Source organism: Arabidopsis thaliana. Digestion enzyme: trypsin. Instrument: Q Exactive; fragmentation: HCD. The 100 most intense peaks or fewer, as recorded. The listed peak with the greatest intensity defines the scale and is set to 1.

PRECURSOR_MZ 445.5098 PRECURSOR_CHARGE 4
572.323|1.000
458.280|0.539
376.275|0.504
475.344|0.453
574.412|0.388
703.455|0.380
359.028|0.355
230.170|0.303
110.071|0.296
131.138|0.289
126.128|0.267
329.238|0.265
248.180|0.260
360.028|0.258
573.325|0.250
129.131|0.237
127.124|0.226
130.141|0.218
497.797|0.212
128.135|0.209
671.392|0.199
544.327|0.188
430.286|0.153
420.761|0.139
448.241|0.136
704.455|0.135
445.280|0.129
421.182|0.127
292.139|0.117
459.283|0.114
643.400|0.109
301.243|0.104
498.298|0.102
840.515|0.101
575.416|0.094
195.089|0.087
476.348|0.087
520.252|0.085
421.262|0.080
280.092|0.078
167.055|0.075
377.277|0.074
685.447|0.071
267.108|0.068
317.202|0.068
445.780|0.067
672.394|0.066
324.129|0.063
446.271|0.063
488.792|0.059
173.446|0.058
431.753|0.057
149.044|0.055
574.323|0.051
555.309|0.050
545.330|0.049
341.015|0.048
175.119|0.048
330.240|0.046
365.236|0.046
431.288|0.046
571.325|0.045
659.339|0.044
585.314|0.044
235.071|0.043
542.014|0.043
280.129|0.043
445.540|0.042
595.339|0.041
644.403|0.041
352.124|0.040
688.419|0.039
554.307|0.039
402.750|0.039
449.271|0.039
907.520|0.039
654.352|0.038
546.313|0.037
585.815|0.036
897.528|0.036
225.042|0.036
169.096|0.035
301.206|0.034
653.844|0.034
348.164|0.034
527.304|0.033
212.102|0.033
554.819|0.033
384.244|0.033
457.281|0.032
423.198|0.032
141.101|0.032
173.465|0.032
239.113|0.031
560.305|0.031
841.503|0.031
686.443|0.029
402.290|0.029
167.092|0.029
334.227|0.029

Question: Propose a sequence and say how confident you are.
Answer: [+229.1629]-VENVNPGHEVVK[+229.1629]
Chance of being right: 99%

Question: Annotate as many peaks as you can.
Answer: 110.071 [immonium H], 126.128 [tag reporter], 127.124 [tag reporter], 128.135 [tag reporter], 129.131 [tag reporter], 130.141 [tag reporter], 131.138 [tag reporter], 167.092 [int GH-CO], 195.089 [int GH], 212.102 [int NP], 230.170 [cleaved tag], 239.113 [int HE-CO], 267.108 [int HE], 292.139 [int PGH], 301.243 [a1], 324.129 [int GHE], 329.238 [b1], 330.240 [b1 iso1], 376.275 [y1], 377.277 [y1 iso1], 420.761 [y5++], 421.182 [int PGHE], 421.262 [y5++ iso1], 423.198 [int GHEV], 430.286 [a2], 431.288 [a2 iso1], 449.271 [y6++], 458.280 [b2], 459.283 [b2 iso1], 475.344 [y2], 476.348 [y2 iso1], 488.792 [y7-H2O++], 497.797 [y7++], 498.298 [y7++ iso1], 520.252 [int PGHEV], 544.327 [a3], 545.330 [a3 iso1], 554.819 [y8++], 572.323 [b3], 573.325 [b3 iso1], 574.323 [b3 iso2], 574.412 [y3], 575.416 [y3 iso1], 643.400 [a4], 644.403 [a4 iso1], 671.392 [b4], 672.394 [b4 iso1], 685.447 [y4-H2O], 703.455 [y4], 704.455 [y4 iso1], 840.515 [y5], 897.528 [y6]

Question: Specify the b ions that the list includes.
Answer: b1, b2, b3 and b4.

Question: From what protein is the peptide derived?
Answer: Probable sucrose-phosphatase 2 (SPP2, Q9SJ66), residues 278 to 289.

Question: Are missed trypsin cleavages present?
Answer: No site was missed.